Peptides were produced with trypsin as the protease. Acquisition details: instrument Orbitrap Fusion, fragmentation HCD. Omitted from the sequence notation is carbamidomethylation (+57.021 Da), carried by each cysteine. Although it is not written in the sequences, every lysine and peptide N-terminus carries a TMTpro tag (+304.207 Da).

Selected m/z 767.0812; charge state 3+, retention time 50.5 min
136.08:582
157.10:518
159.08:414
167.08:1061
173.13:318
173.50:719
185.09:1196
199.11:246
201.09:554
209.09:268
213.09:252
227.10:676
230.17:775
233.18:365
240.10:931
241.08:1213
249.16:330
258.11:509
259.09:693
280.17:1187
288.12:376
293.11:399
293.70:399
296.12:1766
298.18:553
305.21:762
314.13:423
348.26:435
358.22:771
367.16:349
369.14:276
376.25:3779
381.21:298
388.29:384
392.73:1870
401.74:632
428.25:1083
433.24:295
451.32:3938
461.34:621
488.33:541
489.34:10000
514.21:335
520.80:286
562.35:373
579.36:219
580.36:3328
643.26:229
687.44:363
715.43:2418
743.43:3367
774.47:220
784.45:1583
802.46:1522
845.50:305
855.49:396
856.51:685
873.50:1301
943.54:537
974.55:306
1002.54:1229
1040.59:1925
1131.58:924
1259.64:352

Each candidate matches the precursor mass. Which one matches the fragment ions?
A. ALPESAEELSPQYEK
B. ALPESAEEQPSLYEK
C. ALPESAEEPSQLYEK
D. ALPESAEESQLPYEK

Candidate B. b and y ions matched: 10 for A, 15 for B, 11 for C and 10 for D.

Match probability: 99%
Identified fragments: 451.32 -> y1 | 580.36 -> y2 | 743.43 -> y3 | 856.51 -> y4 | 943.54 -> y5 | 1040.59 -> y6 | 520.80 -> y6++ | 376.25 -> b1 | 489.34 -> b2 | 715.43 -> b4 | 802.46 -> b5 | 873.50 -> b6 | 1002.54 -> b7 | 1131.58 -> b8 | 1259.64 -> b9 | 562.35 -> y2-H2O | 784.45 -> b5-H2O | 855.49 -> b6-H2O | 348.26 -> a1 | 461.34 -> a2 | 687.44 -> a4 | 774.47 -> a5 | 845.50 -> a6 | 974.55 -> a7 | 157.10 -> int. PS-CO | 159.08 -> int. SA | 167.08 -> int. PS-H2O | 185.09 -> int. PS | 199.11 -> int. PE-CO | 201.09 -> int. AE | 209.09 -> int. PE-H2O | 227.10 -> int. PE | 240.10 -> int. EQ-H2O | 241.08 -> int. EE-H2O | 258.11 -> int. EQ | 259.09 -> int. EE | 280.17 -> int. PSL-H2O | 288.12 -> int. ESA | 293.11 -> int. YE | 296.12 -> int. PES-H2O | 298.18 -> int. PSL | 314.13 -> int. PES | 514.21 -> int. PESAE | 643.26 -> int. PESAEE | 136.08 -> Y immonium | 305.21 -> intact tag